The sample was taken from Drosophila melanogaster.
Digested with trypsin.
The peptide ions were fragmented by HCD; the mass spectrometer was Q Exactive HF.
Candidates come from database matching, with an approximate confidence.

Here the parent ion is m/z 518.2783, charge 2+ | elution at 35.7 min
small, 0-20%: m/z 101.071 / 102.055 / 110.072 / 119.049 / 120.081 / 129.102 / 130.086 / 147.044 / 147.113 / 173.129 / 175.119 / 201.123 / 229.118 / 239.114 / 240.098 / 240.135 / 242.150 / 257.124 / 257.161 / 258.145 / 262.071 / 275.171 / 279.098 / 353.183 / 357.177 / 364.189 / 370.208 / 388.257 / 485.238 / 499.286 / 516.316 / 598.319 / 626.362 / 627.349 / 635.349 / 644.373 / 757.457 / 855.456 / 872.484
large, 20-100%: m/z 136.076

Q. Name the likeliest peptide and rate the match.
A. YN[Deamidated]LQQLQK
How sure: 0.99

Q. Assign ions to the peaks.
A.
- 136.076: imm(Y)
- 872.484: y7+
- 129.102: y1-H2O+
- 279.098: b2+
- 147.113: y1+
- 130.086: y1-NH3+
- 201.123: N[Deamidated]L-CO internal
- 627.349: y5-NH3+
- 258.145: y2-NH3+
- 644.373: y5+
- 388.257: y3+
- 101.071: imm(Q)
- 242.150: LQ internal
- 370.208: LQQ internal
- 757.457: y6+
- 275.171: y2+
- 516.316: y4+
- 357.177: N[Deamidated]LQ internal
- 485.238: N[Deamidated]LQQ internal
- 257.161: y2-H2O+
- 257.124: QQ internal
- 499.286: y4-NH3+
- 855.456: y7-NH3+
- 364.189: a3+
- 229.118: N[Deamidated]L internal
- 262.071: b2-NH3+

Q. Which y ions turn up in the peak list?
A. y1, y2, y3, y4, y5, y6 and y7.

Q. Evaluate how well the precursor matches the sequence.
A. Calculated m/z: 518.2771; error: +2.3 ppm.